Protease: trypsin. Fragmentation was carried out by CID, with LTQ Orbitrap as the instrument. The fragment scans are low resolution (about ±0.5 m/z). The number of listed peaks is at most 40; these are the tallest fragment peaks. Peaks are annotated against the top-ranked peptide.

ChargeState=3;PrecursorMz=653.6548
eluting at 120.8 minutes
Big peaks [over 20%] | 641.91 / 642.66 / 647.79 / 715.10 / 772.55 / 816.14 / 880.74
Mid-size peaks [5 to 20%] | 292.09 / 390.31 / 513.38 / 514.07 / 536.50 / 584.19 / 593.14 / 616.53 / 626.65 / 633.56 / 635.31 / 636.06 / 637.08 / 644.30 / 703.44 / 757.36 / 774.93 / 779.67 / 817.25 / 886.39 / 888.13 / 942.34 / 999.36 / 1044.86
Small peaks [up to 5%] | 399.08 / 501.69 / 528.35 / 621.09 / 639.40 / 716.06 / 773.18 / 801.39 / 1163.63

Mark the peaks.
m/z 390.31: y6²⁺
m/z 399.08: b4-NH3
m/z 514.07: b5-NH3
m/z 528.35: y8²⁺
m/z 536.50: y4
m/z 644.30: b6
m/z 647.79: parent-H2O³⁺
m/z 703.44: b12-H2O²⁺
m/z 715.10: y11²⁺
m/z 757.36: b7-H2O
m/z 772.55: y12²⁺
m/z 816.14: y13²⁺
m/z 880.74: y14²⁺
m/z 886.39: b8-H2O
m/z 942.34: y7
m/z 999.36: b9-H2O

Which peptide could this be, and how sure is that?
* QAESDLMEIYKDLTFR, 0.99

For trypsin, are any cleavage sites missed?
1 in total, after K11.

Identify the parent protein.
Anaerobic ribonucleoside triphosphate reductase (CPZ25_018590, A0A4V1GMG8), residues 95 to 110.

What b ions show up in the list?
b6.